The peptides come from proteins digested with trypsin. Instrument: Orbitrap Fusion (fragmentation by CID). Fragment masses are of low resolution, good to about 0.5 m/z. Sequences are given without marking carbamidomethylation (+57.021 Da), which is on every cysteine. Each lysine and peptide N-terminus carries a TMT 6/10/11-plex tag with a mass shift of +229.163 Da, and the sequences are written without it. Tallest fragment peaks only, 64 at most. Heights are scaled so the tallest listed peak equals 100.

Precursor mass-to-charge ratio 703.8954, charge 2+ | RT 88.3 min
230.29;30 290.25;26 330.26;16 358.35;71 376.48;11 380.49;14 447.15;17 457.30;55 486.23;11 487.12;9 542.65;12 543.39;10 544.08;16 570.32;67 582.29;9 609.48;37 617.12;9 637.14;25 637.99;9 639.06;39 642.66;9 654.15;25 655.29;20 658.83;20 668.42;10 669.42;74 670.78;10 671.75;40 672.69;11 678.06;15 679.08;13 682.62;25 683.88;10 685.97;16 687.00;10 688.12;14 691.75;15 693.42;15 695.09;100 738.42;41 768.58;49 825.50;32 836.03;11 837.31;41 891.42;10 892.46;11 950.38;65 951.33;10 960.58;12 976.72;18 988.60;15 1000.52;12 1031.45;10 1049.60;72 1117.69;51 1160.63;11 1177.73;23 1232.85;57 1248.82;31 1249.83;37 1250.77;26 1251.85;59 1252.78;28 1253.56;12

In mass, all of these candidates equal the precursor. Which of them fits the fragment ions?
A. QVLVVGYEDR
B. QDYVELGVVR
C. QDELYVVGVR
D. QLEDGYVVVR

Answer: A, QVLVVGYEDR. Match counts for b and y ions: 16 for A, 5 for B, 3 for C and 3 for D.

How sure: 0.99
Ions assigned:
290.25 y2
582.29 y4
639.06 y5
738.42 y6
837.31 y7
950.38 y8
1049.60 y9
358.35 b1
457.30 b2
570.32 b3
669.42 b4
768.58 b5
825.50 b6
988.60 b7
1117.69 b8
1232.85 b9
330.26 a1
695.09 precursor-H2O²⁺
951.33 y8 isotope